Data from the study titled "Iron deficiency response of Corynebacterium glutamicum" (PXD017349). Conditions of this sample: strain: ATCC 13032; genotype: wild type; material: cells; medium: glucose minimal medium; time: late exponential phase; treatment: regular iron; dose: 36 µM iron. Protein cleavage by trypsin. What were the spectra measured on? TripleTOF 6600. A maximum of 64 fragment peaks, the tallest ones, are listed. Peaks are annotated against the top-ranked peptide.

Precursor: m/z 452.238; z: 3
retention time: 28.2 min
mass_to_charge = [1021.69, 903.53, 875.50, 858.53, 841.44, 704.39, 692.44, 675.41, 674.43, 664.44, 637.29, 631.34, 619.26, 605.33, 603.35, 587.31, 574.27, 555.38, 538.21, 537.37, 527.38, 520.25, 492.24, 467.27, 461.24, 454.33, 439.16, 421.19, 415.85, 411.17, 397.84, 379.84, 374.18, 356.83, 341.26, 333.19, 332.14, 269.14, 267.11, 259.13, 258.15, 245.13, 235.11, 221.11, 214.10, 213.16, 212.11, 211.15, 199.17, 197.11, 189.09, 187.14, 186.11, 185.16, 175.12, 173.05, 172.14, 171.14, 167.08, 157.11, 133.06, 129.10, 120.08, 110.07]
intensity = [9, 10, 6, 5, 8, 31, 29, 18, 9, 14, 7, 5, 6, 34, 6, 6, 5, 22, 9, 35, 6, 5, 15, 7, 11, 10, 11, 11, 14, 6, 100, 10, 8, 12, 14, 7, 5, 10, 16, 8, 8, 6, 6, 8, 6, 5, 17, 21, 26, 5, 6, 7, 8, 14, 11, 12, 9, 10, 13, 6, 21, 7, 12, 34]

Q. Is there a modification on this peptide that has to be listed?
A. No, none to report.

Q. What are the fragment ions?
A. 175.12 is y1 +R | 492.24 is y4 +TSE | 605.33 is y5 +L | 704.39 is y6 +V | 841.44 is y7 +H | 213.16 is b2 +IV | 587.31 is y5-H2O | 110.07 is immonium H

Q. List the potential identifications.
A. IVGDEHVLTSER
Confidence: 0.99

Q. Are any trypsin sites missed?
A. No missed sites.

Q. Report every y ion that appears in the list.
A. y1, y4, y5, y6 and y7.